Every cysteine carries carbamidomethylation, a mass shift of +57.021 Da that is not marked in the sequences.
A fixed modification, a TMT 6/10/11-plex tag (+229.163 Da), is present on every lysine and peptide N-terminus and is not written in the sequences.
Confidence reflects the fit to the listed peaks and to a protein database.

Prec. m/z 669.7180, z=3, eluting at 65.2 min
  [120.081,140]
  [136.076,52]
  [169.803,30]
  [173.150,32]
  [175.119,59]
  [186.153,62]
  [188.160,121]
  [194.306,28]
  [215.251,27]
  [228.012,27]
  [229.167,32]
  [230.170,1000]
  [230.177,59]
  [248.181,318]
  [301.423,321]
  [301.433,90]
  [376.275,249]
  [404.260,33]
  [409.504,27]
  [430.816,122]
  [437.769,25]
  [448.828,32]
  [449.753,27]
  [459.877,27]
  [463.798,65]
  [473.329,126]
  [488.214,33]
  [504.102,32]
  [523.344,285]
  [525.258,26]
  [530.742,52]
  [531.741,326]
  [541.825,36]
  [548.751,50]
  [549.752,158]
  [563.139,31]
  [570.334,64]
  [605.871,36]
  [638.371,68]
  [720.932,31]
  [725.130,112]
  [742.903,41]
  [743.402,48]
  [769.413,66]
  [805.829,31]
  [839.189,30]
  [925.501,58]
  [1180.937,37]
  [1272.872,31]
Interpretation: KYGFQGVMDFK
Probability: 0.99
Lower-ranked matches: -
PTMs: only the fixed ones | Molecular formula: C86[13C]12H150N17[15N]3O22S | Mass error: +2.7 ppm | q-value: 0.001 | Protein: Phytanoyl-CoA dioxygenase, peroxisomal (Phyh, O35386) | Protein's organism: Mus musculus | Observed mass: 2006.132 Da | Order not fixed by the main ion series: K1-G3, F4-Q5
Annotated peaks: 120.081 is imm. F, 136.076 is imm. Y, 230.170 is whole tag, 376.275 is y1+, 404.260 is b3++, 523.344 is y2+, 541.825 is b5++, 570.334 is b6++, 638.371 is y3+, 742.903 is b9++, 743.402 is b9++ 13C, 769.413 is y4+, 925.501 is y6+

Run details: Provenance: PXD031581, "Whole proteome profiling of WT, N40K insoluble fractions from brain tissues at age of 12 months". In terms of species, the sample is from Mus musculus. The digesting enzyme was trypsin. Instrument: Q Exactive HF, HCD.